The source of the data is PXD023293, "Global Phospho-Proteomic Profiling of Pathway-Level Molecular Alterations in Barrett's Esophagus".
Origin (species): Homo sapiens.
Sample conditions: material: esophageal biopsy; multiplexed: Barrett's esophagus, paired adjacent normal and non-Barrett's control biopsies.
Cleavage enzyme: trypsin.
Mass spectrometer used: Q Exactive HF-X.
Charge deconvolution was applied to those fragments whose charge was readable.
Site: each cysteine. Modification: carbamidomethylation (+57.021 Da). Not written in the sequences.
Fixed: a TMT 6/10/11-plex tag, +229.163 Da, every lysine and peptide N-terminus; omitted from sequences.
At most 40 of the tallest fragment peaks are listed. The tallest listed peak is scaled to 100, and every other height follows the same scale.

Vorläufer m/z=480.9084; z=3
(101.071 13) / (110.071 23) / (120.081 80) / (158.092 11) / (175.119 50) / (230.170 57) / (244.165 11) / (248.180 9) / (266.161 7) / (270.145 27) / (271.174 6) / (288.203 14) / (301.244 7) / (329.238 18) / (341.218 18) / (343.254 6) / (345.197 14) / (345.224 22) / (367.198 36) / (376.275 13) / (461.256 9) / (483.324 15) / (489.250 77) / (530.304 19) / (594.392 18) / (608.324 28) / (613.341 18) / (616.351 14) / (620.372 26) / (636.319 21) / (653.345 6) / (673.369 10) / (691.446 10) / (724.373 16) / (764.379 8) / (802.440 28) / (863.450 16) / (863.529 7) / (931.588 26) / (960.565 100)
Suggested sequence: DSGFQM[Oxidation]NQLR
Confidence in the match: high, 99%
Modified residues: oxidation on M6; Formula: C57[13C]4H98N17[15N]O20S; Theoretical neutral mass: 1439.7030 Da; Explained intensity: 46%; Bond coverage: 7 of 9; Source protein: Serotransferrin (TF, P02787)
Identified fragments: 101.07 [imm Q] | 120.08 [imm F] | 158.09 [y1-17] | 175.12 [y1] | 230.17 [whole tag] | 271.17 [y2-17] | 288.20 [y2] | 345.20 [b1] | 461.26 [a3] | 489.25 [b3] | 530.30 [y4] | 608.32 [a4] | 613.34 [y5-64] | 636.32 [b4] | 764.38 [b5]